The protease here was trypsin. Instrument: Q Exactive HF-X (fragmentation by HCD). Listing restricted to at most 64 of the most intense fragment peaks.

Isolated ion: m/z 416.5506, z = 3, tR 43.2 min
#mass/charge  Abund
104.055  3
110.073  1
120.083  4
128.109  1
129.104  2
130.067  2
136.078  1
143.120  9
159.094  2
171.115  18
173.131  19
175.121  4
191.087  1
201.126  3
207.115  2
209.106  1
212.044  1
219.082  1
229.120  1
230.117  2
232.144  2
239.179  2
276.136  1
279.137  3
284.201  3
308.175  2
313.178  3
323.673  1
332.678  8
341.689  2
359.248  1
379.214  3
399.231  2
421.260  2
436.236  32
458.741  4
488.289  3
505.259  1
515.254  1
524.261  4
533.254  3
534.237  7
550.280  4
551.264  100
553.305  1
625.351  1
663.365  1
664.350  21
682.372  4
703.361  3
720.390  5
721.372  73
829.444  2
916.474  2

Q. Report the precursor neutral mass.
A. The calculation (m/z − 1.00728) × 3 returns 1246.630 Da.

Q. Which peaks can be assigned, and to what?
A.
mz,ion
104.055,M immonium
110.073,H immonium
120.083,F immonium
173.131,a2
175.121,y1
201.126,b2
313.178,y5 2+
341.689,y6 2+
359.248,y3
458.741,y8 2+
488.289,y4
515.254,y9-H2O 2+
524.261,y9 2+
625.351,y5
682.372,y6
829.444,y7
916.474,y8

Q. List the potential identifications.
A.
#1 SIMSFGHEIAR | 0.99
Further peaks fit a co-eluting peptide: IGINGFGR, 2+, precursor 417.24. Ions: b2 171.115, y2 232.144, b3 284.201, y3 379.214, y4 436.236, y5 550.280, y6 663.365, y7 720.390